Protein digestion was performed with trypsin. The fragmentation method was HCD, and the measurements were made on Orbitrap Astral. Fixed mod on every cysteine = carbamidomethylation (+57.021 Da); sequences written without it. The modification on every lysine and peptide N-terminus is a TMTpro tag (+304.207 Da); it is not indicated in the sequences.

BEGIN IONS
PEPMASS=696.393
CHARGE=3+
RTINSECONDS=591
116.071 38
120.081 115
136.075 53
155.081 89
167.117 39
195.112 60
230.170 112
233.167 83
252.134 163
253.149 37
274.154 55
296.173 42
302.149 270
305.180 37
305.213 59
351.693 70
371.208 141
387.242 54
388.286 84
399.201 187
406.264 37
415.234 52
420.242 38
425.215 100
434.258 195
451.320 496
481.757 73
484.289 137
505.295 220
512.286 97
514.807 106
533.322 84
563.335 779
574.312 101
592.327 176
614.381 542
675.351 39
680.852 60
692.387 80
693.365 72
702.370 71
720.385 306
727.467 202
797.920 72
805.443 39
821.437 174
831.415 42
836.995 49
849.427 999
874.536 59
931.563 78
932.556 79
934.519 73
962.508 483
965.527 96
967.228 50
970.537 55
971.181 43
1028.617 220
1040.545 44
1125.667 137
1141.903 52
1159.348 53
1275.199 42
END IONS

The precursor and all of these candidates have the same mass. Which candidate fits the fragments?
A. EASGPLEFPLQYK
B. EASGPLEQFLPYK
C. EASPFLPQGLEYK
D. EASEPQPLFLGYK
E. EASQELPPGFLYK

EASQELPPGFLYK (E). b and y ions that find a matching peak: 5 for A, 5 for B, 5 for C, 6 for D and 15 for E.

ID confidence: 99%
Fragment matches:
mz,ion
849.427,b5
563.335,y7++
614.381,y2
451.320,y1
962.508,b6
720.385,b4
302.149,int. PGF
505.295,b2
1028.617,y6
727.467,y3
434.258,b1
399.201,int. PPGF
592.327,b3
821.437,a5
252.134,int. PPG
1125.667,y7
120.081,imm F
514.807,y6++
574.312,b3-H2O
512.286,int. PPGFL
155.081,int. PG
692.387,a4
931.563,y5
934.519,a6
702.370,b4-H2O
195.112,int. PP
874.536,y4
305.213,intact tag
136.075,imm Y
415.234,int. PGFL
831.415,b5-H2O
675.351,int. PPGFLY
167.117,int. PP-CO
406.264,a1